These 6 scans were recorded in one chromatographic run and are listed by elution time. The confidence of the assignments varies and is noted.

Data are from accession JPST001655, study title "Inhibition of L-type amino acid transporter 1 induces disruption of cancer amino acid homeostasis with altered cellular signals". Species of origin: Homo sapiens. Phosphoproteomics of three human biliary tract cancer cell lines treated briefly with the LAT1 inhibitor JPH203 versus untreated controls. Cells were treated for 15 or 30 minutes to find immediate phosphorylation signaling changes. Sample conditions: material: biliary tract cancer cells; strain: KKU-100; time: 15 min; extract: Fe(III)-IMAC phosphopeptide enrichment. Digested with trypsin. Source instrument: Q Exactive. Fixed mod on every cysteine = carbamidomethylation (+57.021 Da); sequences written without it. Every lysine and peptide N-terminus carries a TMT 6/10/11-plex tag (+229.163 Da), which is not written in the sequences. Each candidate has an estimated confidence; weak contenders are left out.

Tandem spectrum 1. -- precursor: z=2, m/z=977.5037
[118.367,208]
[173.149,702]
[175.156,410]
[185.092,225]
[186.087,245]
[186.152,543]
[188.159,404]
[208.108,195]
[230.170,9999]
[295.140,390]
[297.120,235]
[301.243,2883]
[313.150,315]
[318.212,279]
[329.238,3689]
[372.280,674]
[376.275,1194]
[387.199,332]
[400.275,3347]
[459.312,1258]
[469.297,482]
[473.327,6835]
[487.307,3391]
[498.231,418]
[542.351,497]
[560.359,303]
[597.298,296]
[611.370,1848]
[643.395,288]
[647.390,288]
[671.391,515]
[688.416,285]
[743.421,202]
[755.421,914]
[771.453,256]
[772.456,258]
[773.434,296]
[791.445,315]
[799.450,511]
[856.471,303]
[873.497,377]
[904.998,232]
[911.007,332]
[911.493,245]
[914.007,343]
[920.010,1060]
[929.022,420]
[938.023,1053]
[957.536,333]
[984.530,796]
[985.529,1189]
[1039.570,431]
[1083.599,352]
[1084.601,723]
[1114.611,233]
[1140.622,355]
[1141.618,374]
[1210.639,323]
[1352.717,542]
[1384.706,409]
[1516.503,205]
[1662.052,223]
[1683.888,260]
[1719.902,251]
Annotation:
- 185.092: int SP
- 186.087: int QG
- 230.170: intact tag
- 295.140: int PSQ-H2O
- 301.243: a1
- 313.150: int PSQ
- 329.238: b1
- 372.280: a2
- 376.275: y1
- 400.275: b2
- 459.312: a3
- 469.297: b3-H2O
- 473.327: y2
- 487.307: b3
- 498.231: int PSQGQ
- 542.351: y3-H2O
- 560.359: y3
- 597.298: int PSQGQV
- 643.395: a5
- 647.390: y4
- 671.391: b5
- 771.453: a6
- 773.434: y6-H3PO4
- 799.450: b6
- 856.471: b7
- 984.530: b8
- 1083.599: b9
- 1140.622: b10
- 1141.618: b10 iso1
ID: VASPSQGQVGS[Phospho]SSPK, 0.95

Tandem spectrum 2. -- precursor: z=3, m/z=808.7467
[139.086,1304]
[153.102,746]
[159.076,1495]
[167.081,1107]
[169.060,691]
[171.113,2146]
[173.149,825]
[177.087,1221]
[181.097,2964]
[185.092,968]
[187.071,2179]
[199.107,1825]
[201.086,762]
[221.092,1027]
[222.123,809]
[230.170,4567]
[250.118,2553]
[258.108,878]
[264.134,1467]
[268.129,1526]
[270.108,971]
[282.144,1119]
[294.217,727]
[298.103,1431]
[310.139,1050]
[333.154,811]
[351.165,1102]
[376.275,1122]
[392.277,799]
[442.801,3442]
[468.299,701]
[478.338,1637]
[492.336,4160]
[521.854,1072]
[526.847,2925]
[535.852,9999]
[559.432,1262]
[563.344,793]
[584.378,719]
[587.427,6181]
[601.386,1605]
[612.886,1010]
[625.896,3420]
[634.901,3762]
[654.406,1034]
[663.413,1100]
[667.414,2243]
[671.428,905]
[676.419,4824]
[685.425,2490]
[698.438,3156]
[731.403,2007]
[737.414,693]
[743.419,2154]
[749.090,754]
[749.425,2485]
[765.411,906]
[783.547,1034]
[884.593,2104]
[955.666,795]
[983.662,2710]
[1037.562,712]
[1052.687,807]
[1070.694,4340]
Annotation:
- 159.076: y2-H2O
- 167.081: int SP-H2O
- 169.060: int EG-H2O
- 171.113: int PT-CO
- 177.087: y2
- 181.097: int PT-H2O
- 185.092: int SP
- 187.071: int EG
- 199.107: int PT
- 201.086: int EA
- 230.170: intact tag
- 258.108: int GEA
- 294.217: b1^2+
- 392.277: b3^2+
- 442.801: b4^2+
- 492.336: b5^2+
- 526.847: b6-H2O^2+
- 535.852: b6^2+
- 559.432: a1
- 584.378: b7^2+
- 587.427: b1
- 625.896: b8-H2O^2+
- 634.901: b8^2+
- 676.419: b9-H2O^2+
- 685.425: b9^2+
- 783.547: b3
- 884.593: b4
- 955.666: a5
- 983.662: b5
- 1052.687: b6-H2O
- 1070.694: b6
ID: KPVTVSPTTPTS[Phospho]PTEGEAS, 0.40 or KPVTVSPTT[Phospho]PTSPTEGEAS, 0.30 or KPVTVSPTTPTSPT[Phospho]EGEAS, 0.10 or KPVTVSPTTPT[Phospho]SPTEGEAS, 0.10
Positional isomers that this scan does not fully resolve.

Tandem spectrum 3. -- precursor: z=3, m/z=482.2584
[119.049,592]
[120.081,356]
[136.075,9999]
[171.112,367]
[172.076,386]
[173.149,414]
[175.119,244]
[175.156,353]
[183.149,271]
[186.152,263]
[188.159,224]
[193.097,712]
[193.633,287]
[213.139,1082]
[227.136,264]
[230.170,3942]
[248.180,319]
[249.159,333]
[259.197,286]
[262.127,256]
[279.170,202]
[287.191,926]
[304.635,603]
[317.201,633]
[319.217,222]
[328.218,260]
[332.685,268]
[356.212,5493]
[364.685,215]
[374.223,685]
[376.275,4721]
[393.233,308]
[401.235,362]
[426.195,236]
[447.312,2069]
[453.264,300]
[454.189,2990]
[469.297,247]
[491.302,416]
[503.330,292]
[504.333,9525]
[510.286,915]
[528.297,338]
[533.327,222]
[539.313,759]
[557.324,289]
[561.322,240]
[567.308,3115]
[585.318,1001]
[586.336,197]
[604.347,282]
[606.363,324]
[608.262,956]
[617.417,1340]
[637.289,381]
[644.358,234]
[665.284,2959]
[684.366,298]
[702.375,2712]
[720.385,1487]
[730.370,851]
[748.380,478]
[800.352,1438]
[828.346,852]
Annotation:
- 136.075: immonium Y
- 171.112: int LG
- 230.170: intact tag
- 259.197: a1
- 287.191: b1
- 356.212: b2-H3PO4
- 376.275: y1
- 426.195: a2
- 447.312: y2
- 453.264: b3-H3PO4
- 454.189: b2
- 504.333: y3
- 510.286: b4-H3PO4
- 567.308: b5-H3PO4
- 608.262: b4
- 617.417: y4
- 637.289: a5
- 665.284: b5
- 730.370: b6-H3PO4
- 800.352: a6
- 828.346: b6
ID: GS[Phospho]PGGYLGAK, 0.99

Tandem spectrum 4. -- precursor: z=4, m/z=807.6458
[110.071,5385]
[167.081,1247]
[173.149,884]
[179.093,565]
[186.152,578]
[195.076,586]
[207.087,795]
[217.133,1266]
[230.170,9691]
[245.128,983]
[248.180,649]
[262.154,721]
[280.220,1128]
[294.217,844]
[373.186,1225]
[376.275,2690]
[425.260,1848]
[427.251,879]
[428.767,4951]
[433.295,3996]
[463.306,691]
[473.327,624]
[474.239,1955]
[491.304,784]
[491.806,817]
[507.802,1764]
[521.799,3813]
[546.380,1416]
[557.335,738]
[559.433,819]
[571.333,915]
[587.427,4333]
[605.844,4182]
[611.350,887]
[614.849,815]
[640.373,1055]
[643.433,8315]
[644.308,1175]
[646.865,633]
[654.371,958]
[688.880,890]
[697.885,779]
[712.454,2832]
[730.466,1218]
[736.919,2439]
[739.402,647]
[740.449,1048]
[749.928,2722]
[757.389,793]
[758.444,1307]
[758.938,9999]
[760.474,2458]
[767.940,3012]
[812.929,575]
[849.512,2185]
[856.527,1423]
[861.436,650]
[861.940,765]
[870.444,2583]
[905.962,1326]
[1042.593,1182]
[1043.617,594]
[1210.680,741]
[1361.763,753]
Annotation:
- 110.071: immonium H
- 217.133: int PF-CO
- 230.170: intact tag
- 245.128: int PF
- 294.217: b1^2+
- 373.186: int PFQ
- 376.275: y1
- 425.260: y6-H3PO4^2+
- 428.767: b4^2+
- 433.295: y2
- 521.799: b6^2+
- 546.380: y3
- 559.433: a1
- 571.333: b7^2+
- 587.427: b1
- 605.844: b8-H3PO4^2+
- 611.350: y9-H3PO4^2+
- 643.433: y4
- 646.865: y10-H3PO4^2+
- 654.371: b9-H3PO4^2+
- 697.885: b10-H3PO4^2+
- 712.454: y5-H3PO4
- 812.929: b12-H3PO4^2+
- 849.512: y6-H3PO4
- 856.527: b4
- 870.444: b13-H3PO4^2+
- 905.962: b14-H3PO4^2+
- 1042.593: b6
- 1210.680: b8-H3PO4
ID: KPGDGEVS[Phospho]PSTEDAPFQHS[Phospho]PLGK, 0.98

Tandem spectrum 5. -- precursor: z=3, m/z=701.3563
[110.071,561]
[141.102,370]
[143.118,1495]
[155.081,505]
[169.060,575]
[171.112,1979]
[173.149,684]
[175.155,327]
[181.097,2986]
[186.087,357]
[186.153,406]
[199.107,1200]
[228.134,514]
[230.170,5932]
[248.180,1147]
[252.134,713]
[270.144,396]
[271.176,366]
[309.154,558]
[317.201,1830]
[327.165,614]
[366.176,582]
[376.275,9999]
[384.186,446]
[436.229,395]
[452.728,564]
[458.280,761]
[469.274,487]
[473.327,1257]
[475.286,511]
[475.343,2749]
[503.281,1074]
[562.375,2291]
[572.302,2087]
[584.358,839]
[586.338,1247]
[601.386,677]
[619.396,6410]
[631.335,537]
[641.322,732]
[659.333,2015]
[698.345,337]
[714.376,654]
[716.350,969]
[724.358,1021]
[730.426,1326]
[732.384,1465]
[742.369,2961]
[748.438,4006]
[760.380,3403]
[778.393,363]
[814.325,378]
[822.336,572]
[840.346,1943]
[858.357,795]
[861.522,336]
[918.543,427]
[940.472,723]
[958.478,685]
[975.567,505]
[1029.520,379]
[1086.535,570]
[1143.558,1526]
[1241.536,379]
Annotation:
- 143.118: int GI-CO
- 171.112: int GI
- 181.097: int TP-H2O
- 186.087: int AGG
- 199.107: int TP
- 228.134: int GGI
- 230.170: intact tag
- 252.134: int PTA-H2O
- 270.144: int PTA
- 317.201: b1
- 327.165: int PTAG
- 376.275: y1
- 384.186: int PTAGG
- 475.286: a2
- 475.343: y2
- 503.281: b2
- 562.375: y3
- 572.302: b3-H3PO4
- 601.386: y4-H2O
- 619.396: y4
- 659.333: b4-H3PO4
- 730.426: y5-H2O
- 748.438: y5
- 760.380: b5-H3PO4
- 840.346: b5-H2O
- 858.357: b5
- 861.522: y6
- 918.543: y7
- 958.478: b7-H3PO4
- 975.567: y8
- 1029.520: b8-H3PO4
- 1086.535: b9-H3PO4
- 1143.558: b10-H3PO4
- 1241.536: b10
ID: SWS[Phospho]STPTAGGIEGSVK, 0.85 or SWSS[Phospho]TPTAGGIEGSVK, 0.10 or SWSST[Phospho]PTAGGIEGSVK, 0.05
Positional isomers that this scan does not fully resolve.

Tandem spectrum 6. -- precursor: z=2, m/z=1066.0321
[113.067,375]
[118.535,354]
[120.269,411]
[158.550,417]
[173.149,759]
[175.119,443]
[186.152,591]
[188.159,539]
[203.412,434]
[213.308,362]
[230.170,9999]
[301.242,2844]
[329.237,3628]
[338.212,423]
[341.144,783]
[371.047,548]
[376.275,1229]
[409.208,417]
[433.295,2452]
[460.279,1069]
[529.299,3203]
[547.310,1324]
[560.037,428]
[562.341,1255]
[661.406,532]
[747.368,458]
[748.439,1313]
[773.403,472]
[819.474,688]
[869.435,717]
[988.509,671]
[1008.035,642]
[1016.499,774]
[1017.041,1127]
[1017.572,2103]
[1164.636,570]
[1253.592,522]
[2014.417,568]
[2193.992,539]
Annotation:
- 230.170: intact tag
- 301.242: a1
- 329.237: b1
- 341.144: int PEN
- 376.275: y1
- 433.295: y2
- 460.279: b2
- 529.299: b3-H3PO4
- 562.341: y3
- 661.406: y4
- 748.439: y5
- 819.474: y6
- 869.435: b6-H3PO4
- 1016.499: b7-H3PO4
- 1017.041: prec-H3PO4^2+
- 1017.572: y8
- 1164.636: y9
ID: VMS[Phospho]PENFPTASVEGK, 0.99